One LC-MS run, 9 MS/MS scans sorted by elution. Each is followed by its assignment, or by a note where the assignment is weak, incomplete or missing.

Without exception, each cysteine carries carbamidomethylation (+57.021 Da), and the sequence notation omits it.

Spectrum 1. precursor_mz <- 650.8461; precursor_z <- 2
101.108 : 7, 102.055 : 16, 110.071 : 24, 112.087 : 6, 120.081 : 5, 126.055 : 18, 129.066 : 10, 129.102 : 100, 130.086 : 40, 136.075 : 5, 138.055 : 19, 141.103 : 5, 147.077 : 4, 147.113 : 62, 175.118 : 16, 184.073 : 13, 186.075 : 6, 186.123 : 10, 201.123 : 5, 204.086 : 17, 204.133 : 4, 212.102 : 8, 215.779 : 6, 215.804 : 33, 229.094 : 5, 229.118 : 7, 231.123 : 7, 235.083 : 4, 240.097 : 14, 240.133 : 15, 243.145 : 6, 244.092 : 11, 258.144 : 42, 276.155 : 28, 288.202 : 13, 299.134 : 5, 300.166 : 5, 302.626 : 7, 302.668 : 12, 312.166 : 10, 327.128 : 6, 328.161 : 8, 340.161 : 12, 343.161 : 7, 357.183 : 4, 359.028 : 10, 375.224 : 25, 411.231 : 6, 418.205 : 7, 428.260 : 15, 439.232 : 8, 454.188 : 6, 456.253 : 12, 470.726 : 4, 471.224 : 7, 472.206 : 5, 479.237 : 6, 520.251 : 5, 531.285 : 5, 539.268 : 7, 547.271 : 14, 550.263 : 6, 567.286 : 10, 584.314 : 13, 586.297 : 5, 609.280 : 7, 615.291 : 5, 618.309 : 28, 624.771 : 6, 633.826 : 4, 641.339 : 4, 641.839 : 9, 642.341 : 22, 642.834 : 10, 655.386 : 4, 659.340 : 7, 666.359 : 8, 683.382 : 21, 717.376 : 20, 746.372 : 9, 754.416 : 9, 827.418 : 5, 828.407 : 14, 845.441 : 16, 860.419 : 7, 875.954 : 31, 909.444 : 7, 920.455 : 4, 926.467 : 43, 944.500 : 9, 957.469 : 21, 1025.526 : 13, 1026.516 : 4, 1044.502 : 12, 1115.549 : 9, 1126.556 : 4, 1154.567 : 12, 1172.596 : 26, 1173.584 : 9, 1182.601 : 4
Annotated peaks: 147.113 (y1 +K); 276.155 (y2 +E); 375.224 (y3 +V); 547.271 (y5 +GD); 618.309 (y6 +A); 717.376 (y7 +V); 845.441 (y8 +Q); 944.500 (y9 +V); 1172.596 (y12 +GGN); 186.123 (b2 +KG); 243.145 (b3 +G); 357.183 (b4 +N); 456.253 (b5 +V); 584.314 (b6 +Q); 683.382 (b7 +V); 754.416 (b8 +A); 926.467 (b10 +GD); 1025.526 (b11 +V); 1154.567 (b12 +E); 129.102 (y1-H2O); 130.086 (y1-NH3); 258.144 (y2-H2O); 827.418 (y8-H2O); 828.407 (y8-NH3); 340.161 (b4-NH3); 439.232 (b5-NH3); 567.286 (b6-NH3); 666.359 (b7-NH3); 909.444 (b10-NH3); 101.108 (a1); 428.260 (a5); 655.386 (a7); 641.839 (parent-H2O++); 642.341 (parent-NH3++); 129.066 (int. AG); 201.123 (int. VE-CO); 229.094 (int. GGN); 229.118 (int. VE); 244.092 (int. AGD); 328.161 (int. GGNV); 343.161 (int. VAGD); 102.055 (imm. E)
Match: KGGNVQVAGDVEK - 0.99

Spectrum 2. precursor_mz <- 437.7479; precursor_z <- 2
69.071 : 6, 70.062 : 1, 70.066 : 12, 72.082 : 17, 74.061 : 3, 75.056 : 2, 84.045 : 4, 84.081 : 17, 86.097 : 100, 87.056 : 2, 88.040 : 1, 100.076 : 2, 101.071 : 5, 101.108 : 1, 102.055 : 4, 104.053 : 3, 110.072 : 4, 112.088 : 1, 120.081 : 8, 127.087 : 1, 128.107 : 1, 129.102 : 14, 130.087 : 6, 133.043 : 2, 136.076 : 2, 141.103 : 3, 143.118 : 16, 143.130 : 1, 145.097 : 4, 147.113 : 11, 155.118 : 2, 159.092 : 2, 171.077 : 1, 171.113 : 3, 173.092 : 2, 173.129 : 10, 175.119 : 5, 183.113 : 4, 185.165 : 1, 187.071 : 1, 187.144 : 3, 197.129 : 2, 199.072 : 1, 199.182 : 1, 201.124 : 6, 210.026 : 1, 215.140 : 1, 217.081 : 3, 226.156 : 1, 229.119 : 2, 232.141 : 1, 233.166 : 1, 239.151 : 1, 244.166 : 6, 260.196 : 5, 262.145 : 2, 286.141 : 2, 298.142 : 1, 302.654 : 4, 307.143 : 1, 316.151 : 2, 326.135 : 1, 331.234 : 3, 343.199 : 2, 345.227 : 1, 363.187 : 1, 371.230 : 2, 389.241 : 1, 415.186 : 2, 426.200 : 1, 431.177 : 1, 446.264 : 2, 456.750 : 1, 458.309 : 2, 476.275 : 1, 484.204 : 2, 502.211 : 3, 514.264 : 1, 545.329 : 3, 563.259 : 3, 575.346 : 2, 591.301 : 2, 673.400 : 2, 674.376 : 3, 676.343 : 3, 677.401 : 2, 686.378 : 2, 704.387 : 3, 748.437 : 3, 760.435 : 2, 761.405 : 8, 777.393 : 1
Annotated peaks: 147.113 (y1 +K); 260.196 (y2 +L); 331.234 (y3 +A); 446.264 (y4 +D); 545.329 (y5 +V); 674.376 (y6 +E); 761.405 (y7 +S); 201.124 (b2 +IS); 129.102 (y1-H2O); 130.087 (y1-NH3); 183.113 (b2-H2O); 173.129 (a2); 187.071 (int. DA); 199.072 (int. SE-H2O); 217.081 (int. SE); 229.119 (int. EV); 286.141 (int. VDA); 298.142 (int. SEV-H2O); 316.151 (int. SEV); 415.186 (int. EVDA); 431.177 (int. SEVD); 72.082 (imm. V); 84.045 (imm. E-H2O); 84.081 (imm. K-NH3); 86.097 (imm. L/I); 88.040 (imm. D); 101.108 (imm. K); 102.055 (imm. E)
Match: ISEVDALK - 0.85; or ISVEDALK - 0.15
Probable co-eluting peptide: ATLDLTDK, charge 2, m/z 438.74; its peaks: 173.092 (b2); 363.187 (y3); 476.275 (y4); 591.301 (y5); 704.387 (y6)

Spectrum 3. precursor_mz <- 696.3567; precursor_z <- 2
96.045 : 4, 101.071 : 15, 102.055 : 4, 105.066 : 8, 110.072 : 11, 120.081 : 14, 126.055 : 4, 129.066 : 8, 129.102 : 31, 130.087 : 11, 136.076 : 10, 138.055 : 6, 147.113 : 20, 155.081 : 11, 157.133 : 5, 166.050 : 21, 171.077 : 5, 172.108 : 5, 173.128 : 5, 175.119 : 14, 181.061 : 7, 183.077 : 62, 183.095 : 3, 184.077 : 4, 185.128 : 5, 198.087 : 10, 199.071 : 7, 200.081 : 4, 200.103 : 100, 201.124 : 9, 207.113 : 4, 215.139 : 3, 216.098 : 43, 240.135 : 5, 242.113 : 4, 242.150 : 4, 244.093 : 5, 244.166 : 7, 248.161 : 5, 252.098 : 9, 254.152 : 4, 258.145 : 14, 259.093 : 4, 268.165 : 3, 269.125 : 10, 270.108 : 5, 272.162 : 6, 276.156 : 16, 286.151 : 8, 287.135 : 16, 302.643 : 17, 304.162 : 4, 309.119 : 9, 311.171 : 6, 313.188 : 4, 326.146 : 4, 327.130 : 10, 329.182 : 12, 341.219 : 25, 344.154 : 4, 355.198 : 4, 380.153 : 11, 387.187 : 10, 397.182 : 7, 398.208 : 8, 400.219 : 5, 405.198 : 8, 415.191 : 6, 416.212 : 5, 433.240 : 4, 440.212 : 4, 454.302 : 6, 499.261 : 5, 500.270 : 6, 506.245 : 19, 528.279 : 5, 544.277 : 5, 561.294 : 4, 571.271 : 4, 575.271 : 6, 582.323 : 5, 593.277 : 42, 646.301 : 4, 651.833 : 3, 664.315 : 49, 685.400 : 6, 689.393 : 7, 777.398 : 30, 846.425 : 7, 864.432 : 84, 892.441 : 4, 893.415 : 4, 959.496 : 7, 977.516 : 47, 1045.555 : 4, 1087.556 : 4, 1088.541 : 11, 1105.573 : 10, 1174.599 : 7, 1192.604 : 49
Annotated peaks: 147.113 (y1 +K); 276.156 (y2 +E); 405.198 (y3 +E); 506.245 (y4 +T); 593.277 (y5 +S); 664.315 (y6 +A); 777.398 (y7 +L); 864.432 (y8 +S); 977.516 (y9 +L); 1105.573 (y10 +Q); 1192.604 (y11 +S); 200.103 (b2 +AQ); 287.135 (b3 +S); 415.191 (b4 +Q); 528.279 (b5 +L); 129.102 (y1-H2O); 130.087 (y1-NH3); 258.145 (y2-H2O); 387.187 (y3-H2O); 575.271 (y5-H2O); 646.301 (y6-H2O); 846.425 (y8-H2O); 959.496 (y9-H2O); 1087.556 (y10-H2O); 1088.541 (y10-NH3); 1174.599 (y11-H2O); 651.833 (y12-H2O++); 183.077 (b2-NH3); 269.125 (b3-H2O); 270.108 (b3-NH3); 397.182 (b4-H2O); 172.108 (a2); 157.133 (int. LA-CO); 173.128 (int. LS-CO); 185.128 (int. LA); 198.087 (int. QS-H2O); 201.124 (int. LS); 216.098 (int. QS); 242.150 (int. QL); 254.152 (int. SLA-H2O); 259.093 (int. EE); 272.162 (int. SLA); 311.171 (int. SQL-H2O); 326.146 (int. QSQ-H2O); 329.182 (int. SQL); 344.154 (int. QSQ); 416.212 (int. SQLS); 101.071 (imm. Q); 102.055 (imm. E)
Match: AQSQLSLASTEEK - 0.99

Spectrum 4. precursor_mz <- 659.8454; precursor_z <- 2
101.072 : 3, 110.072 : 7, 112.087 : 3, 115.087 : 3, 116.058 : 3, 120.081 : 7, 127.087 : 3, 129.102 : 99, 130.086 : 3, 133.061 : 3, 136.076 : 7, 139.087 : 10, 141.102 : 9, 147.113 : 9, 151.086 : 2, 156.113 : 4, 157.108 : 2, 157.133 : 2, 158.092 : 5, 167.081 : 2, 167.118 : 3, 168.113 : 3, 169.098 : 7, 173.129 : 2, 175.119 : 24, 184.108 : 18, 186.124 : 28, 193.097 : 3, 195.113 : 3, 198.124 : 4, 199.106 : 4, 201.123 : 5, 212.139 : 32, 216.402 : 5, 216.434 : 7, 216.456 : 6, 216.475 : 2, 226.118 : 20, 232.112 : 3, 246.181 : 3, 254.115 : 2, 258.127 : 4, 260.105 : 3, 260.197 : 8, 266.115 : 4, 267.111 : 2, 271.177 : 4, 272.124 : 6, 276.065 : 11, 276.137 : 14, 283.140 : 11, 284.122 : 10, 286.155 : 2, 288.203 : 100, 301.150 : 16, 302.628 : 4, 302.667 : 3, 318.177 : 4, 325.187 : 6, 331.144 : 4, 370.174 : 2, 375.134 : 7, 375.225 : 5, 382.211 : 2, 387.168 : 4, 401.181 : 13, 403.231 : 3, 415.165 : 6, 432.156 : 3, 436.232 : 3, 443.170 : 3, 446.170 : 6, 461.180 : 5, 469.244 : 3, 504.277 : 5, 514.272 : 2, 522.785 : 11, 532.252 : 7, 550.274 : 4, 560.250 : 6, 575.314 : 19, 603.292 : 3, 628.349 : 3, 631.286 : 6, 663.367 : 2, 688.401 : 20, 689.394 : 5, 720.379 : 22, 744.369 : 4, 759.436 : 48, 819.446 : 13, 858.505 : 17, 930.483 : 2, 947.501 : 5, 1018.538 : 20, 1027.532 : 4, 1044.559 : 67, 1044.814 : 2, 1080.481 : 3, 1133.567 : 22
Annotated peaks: 175.119 (y1 +R); 288.203 (y2 +L); 403.231 (y3 +D); 504.277 (y4 +T); 575.314 (y5 +A); 688.401 (y6 +I); 759.436 (y7 +A); 858.505 (y8 +V); 1018.538 (y9 +C); 1133.567 (y10 +D); 186.124 (b2 +GK); 301.150 (b3 +D); 461.180 (b4 +C); 560.250 (b5 +V); 631.286 (b6 +A); 744.369 (b7 +I); 157.108 (y1-H2O); 158.092 (y1-NH3); 271.177 (y2-NH3); 168.113 (b2-H2O); 169.098 (b2-NH3); 283.140 (b3-H2O); 284.122 (b3-NH3); 443.170 (b4-H2O); 532.252 (a5); 603.292 (a6); 331.144 (int. CVA); 375.134 (int. DCV); 446.170 (int. DCVA); 112.087 (imm. R-NH3)
Match: GKDCVAIATDLR - 0.99
Probable co-eluting peptide: M[+15.9949]KPQVGINGFGR, charge 2, m/z 660.35; its peaks: 276.137 (b2); 436.232 (y4); 550.274 (y5); 720.379 (y7); 819.446 (y8); 947.501 (y9); 1044.559 (y10)

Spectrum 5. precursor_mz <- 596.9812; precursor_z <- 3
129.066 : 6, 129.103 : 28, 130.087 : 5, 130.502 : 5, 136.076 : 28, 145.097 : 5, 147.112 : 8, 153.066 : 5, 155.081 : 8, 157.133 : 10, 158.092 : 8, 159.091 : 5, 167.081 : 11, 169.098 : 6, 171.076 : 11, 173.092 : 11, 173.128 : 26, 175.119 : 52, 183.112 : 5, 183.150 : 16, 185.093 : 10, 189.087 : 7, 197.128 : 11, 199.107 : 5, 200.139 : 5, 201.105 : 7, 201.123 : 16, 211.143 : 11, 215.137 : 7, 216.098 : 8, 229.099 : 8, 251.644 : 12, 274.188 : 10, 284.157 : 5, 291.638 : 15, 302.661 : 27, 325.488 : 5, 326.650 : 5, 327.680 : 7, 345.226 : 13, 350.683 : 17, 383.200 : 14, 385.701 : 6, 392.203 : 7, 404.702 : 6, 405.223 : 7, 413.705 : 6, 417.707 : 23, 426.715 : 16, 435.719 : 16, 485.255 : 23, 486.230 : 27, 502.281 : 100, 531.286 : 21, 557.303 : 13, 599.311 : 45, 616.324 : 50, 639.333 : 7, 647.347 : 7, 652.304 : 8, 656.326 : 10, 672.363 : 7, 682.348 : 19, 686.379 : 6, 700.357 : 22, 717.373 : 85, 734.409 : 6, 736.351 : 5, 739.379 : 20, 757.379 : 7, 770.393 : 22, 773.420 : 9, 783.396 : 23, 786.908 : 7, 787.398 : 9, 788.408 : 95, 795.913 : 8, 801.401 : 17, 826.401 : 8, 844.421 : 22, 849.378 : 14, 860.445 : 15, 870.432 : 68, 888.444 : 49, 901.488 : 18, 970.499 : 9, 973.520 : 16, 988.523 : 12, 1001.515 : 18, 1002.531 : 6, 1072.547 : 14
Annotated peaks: 175.119 (y1 +R); 274.188 (y2 +V); 405.223 (y3 +M); 502.281 (y4 +P); 251.644 (y4++); 616.324 (y5 +N); 717.373 (y6 +T); 788.408 (y7 +A); 901.488 (y8 +L); 988.523 (y9 +S); 486.230 (b4); 599.311 (b5 +L); 700.357 (b6 +T); 350.683 (b6++); 801.401 (b7 +T); 888.444 (b8 +S); 1001.515 (b9 +L); 1072.547 (b10 +A); 158.092 (y1-NH3); 485.255 (y4-NH3); 770.393 (y7-H2O); 385.701 (y7-H2O++); 970.499 (y9-H2O); 682.348 (b6-H2O); 783.396 (b7-H2O); 392.203 (b7-H2O++); 870.432 (b8-H2O); 435.719 (b8-H2O++); 672.363 (a6); 860.445 (a8); 145.097 (int. AT-CO); 155.081 (int. AT-H2O); 171.076 (int. TS-H2O); 173.092 (int. AT); 173.128 (int. SL-CO); 183.112 (int. SL-H2O); 189.087 (int. TS); 197.128 (int. LT-H2O); 201.105 (int. PM-CO); 201.123 (int. SL); 215.137 (int. LT); 216.098 (int. TN); 229.099 (int. PM)
Match: AREELTTSLATNPMVR - 0.99

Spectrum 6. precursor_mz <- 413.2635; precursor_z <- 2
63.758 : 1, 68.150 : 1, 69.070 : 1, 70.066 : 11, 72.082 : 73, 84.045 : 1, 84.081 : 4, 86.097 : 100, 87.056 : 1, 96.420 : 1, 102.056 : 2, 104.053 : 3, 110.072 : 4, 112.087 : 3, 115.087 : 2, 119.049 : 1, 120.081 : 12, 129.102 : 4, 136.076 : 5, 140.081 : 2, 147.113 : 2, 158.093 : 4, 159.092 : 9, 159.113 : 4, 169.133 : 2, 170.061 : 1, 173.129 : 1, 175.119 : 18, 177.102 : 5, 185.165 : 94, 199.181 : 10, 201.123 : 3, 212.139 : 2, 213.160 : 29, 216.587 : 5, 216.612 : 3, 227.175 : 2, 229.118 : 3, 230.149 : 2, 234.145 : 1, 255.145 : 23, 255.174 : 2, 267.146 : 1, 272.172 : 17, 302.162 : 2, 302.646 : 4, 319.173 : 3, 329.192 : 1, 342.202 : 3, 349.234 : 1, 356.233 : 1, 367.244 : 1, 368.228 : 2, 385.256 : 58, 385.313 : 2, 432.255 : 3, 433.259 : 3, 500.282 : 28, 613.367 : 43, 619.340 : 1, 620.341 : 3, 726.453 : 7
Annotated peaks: 175.119 (y1 +R); 272.172 (y2 +P); 385.256 (y3 +I); 500.282 (y4 +D); 613.367 (y5 +L); 726.453 (y6 +L); 213.160 (b2 +VL); 158.093 (y1-NH3); 255.145 (y2-NH3); 367.244 (y3-H2O); 368.228 (y3-NH3); 185.165 (a2); 199.181 (int. LL-CO); 201.123 (int. LD-CO); 227.175 (int. LL); 229.118 (int. LD); 342.202 (int. LLD); 70.066 (imm. P); 72.082 (imm. V); 86.097 (imm. L/I); 112.087 (imm. R-NH3)
Match: VLLDIPR - 0.50; or VLLDLPR - 0.50

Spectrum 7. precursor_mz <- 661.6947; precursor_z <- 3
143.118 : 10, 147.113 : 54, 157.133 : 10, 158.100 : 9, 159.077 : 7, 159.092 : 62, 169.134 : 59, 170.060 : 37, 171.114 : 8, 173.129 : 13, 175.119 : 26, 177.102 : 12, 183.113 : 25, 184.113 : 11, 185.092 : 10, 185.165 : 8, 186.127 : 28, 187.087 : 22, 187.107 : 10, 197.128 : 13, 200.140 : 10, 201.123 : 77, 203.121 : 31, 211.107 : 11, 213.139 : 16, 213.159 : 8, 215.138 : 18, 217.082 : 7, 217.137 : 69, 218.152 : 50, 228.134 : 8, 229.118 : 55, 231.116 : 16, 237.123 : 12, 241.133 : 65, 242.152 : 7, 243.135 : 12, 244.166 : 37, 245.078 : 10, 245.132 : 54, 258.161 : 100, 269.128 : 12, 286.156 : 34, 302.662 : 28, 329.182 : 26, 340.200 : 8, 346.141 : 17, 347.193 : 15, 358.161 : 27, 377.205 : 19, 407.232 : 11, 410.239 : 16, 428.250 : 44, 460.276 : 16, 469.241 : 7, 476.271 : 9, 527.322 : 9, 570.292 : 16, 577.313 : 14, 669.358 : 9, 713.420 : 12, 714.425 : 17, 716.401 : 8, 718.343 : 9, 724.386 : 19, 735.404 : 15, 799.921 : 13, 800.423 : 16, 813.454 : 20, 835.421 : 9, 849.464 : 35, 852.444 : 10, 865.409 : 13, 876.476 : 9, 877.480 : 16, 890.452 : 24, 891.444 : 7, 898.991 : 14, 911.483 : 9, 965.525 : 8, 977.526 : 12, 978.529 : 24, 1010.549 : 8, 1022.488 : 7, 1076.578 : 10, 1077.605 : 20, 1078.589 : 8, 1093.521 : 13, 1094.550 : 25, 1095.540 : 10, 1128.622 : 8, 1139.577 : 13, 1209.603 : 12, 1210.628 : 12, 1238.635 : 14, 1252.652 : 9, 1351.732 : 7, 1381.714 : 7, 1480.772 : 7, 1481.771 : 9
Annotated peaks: 147.113 (y1 +K); 218.152 (y2 +A); 347.193 (y3 +E); 460.276 (y4 +I); 1128.622 (y10); 735.404 (y13++ +NQV); 799.921 (y14++ +E); 849.464 (y15++ +V); 898.991 (y16++ +V); 286.156 (b2 +WV); 200.140 (y2-H2O); 201.123 (y2-NH3); 329.182 (y3-H2O); 258.161 (a2); 159.092 (imm. W); 800.423 (y14++ M+1)
Match: WVVENQVGNREIVIEAK - 0.99
Probable co-eluting peptide: IDELQFTVTEK, charge 2, m/z 661.84; its peaks: 229.118 (b2); 358.161 (b3); 377.205 (y3); 476.271 (y4); 724.386 (y6); 852.444 (y7); 965.525 (y8); 1209.603 (y10)

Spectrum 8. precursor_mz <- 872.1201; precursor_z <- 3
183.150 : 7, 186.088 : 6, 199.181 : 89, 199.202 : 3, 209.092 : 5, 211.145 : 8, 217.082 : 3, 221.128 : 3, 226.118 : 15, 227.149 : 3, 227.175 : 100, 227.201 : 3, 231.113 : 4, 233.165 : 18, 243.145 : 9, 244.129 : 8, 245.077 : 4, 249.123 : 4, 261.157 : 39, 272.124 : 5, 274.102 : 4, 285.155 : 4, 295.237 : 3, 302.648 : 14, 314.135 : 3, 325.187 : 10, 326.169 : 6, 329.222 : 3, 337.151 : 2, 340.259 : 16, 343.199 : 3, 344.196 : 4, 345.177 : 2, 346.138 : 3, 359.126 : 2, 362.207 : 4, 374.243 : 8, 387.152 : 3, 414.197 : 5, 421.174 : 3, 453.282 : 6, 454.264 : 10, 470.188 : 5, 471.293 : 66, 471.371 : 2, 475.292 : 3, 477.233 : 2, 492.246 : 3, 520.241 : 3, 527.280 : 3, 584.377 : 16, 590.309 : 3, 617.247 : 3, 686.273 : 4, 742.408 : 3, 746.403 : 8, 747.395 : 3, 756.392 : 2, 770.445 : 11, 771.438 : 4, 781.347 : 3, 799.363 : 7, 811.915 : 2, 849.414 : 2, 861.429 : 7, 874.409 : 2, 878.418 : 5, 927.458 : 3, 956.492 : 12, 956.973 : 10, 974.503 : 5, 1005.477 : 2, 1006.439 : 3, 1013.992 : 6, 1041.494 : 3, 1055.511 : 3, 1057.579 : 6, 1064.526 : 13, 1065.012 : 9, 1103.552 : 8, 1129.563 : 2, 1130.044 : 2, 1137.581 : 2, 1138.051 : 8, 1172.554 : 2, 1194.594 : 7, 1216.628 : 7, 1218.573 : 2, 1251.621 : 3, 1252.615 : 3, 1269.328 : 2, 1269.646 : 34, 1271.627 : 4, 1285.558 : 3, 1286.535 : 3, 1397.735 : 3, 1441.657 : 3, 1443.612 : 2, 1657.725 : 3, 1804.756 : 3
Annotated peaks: 261.157 (y2 +NK); 374.243 (y3 +L); 471.293 (y4 +P); 584.377 (y5 +L); 770.445 (y7 +GE); 1057.579 (y9 +TW); 1269.646 (y11 +PD); 1397.735 (y12 +K); 756.392 (y13++ +N); 878.418 (y15++ +DE); 956.492 (y17++ +GV); 1013.992 (y18++ +D); 1064.526 (y19++ +T); 1138.051 (y20++ +F); 1194.594 (y21++ +I); 227.175 (b2 +LL); 340.259 (b3 +I); 974.503 (b9); 1103.552 (b10 +E); 243.145 (y2-H2O); 244.129 (y2-NH3); 453.282 (y4-H2O); 454.264 (y4-NH3); 1251.621 (y11-H2O); 1252.615 (y11-NH3); 747.395 (y13-H2O++); 811.915 (y14-H2O++); 1005.477 (y18-NH3++); 1055.511 (y19-H2O++); 742.408 (b7-H2O); 199.181 (a2); 183.150 (int. LP-CO); 211.145 (int. LP); 217.082 (int. TD); 221.128 (int. FT-CO); 231.113 (int. FT-H2O); 245.077 (int. DE); 249.123 (int. FT); 272.124 (int. DGV); 274.102 (int. TDG); 314.135 (int. PDT); 325.187 (int. PLN); 344.196 (int. IFT-H2O); 362.207 (int. IFT); 387.152 (int. DGVD); 421.174 (int. FTDG); 475.292 (int. LIFT); 477.233 (int. IFTD)
Match: LLIFTDGVDENKPDTWGELPLNK - 0.99

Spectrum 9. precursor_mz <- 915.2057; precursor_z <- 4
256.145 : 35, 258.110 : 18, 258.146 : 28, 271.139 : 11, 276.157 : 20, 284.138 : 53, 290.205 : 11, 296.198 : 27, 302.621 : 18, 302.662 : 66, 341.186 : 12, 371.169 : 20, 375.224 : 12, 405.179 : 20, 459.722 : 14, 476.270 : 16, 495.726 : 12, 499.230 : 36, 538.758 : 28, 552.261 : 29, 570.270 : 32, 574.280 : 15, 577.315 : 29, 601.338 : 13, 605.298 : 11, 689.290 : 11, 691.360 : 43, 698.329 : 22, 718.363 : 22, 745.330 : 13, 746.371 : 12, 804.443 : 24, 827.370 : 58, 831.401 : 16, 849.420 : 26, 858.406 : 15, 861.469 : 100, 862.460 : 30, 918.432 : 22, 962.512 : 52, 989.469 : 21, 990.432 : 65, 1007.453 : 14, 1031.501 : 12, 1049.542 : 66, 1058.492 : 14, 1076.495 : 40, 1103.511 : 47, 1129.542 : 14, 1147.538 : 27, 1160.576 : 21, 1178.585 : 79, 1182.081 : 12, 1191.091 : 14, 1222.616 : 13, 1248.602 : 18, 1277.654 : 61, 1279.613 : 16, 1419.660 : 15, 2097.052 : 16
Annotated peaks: 276.157 (y2 +EK); 375.224 (y3 +V); 476.270 (y4 +T); 577.315 (y5 +T); 691.360 (y6 +N); 804.443 (y7 +I); 861.469 (y8 +G); 962.512 (y9 +T); 1049.542 (y10 +S); 1178.585 (y11 +E); 1277.654 (y12 +V); 2097.052 (y20); 718.363 (b6); 849.420 (b7 +M); 258.146 (y2-H2O); 1160.576 (y11-H2O); 1182.081 (y22-NH3++); 296.198 (b3-H2O); 831.401 (b7-H2O); 918.432 (b8-H2O); 989.469 (b9-H2O); 1076.495 (b10-H2O); 1147.538 (b11-H2O); 256.145 (int. PW-CO); 258.110 (int. QE); 284.138 (int. PW); 371.169 (int. PWS); 405.179 (int. FQE); 499.230 (int. PWSQ)
Match: ITVFQEMSASAIPWSQAGAEYIVESTGINTTVEK - 0.90

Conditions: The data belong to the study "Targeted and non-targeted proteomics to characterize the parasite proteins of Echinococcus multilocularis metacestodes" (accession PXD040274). Sampled organism(s): Echinococcus multilocularis. Vesicle tissue lysed in 8 M urea, reduced, alkylated, short SDS-PAGE, lane cut into five slices, in-gel trypsin digestion; nanoLC C18 40-min gradient on Q Exactive, data-dependent top-10 label-free acquisition. Sample conditions: material: metacestode vesicle tissue; method: nanoLC C18, Q Exactive, data-dependent label-free. Proteins were cut into peptides with trypsin. MS2 fragmentation method: HCD.